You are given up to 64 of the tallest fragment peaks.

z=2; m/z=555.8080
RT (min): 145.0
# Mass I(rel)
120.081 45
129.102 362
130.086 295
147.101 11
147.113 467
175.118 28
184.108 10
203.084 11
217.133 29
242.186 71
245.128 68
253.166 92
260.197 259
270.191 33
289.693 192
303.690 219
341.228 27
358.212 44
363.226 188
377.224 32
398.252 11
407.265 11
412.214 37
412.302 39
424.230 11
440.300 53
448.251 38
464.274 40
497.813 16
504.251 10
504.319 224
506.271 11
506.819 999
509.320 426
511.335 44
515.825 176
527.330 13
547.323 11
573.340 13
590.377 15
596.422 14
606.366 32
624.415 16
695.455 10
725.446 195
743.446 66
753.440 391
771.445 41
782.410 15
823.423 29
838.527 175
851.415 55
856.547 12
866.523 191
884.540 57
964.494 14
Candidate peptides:
#1 LRAVS[Phospho]PFLK (high)
Mods: phosphorylation on S5
Elemental formula: C49H84N13O14P
Error: +1.5 ppm
Matched intensity: 77%
Bonds covered: 7 of 8
Taxon: Homo sapiens
Peak labels: 120.081 -> immonium F; 129.102 -> y1-H2O; 130.086 -> y1-NH3; 147.113 -> y1; 217.133 -> internal PF-CO; 242.186 -> y2-H2O; 245.128 -> internal PF; 253.166 -> b2-NH3; 260.197 -> y2; 270.191 -> b2; 303.690 -> b6-H3PO4 2+; 341.228 -> b3; 358.212 -> internal PFL; 377.224 -> b7-H3PO4 2+; 407.265 -> y3; 412.214 -> y7-H2O 2+; 412.302 -> a4; 440.300 -> b4; 504.319 -> y4; 506.819 -> p-H3PO4 2+; 509.320 -> b5-H3PO4; 573.340 -> y5-H3PO4; 606.366 -> b6-H3PO4; 743.446 -> y7-H3PO4; 753.440 -> b7-H3PO4; 823.423 -> y7-H2O; 851.415 -> b7; 866.523 -> b8-H3PO4; 964.494 -> b8

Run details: Sample: Homo sapiens. Digestion: trypsin. The measurements used Q Exactive Plus as the mass spectrometer and HCD for fragmentation.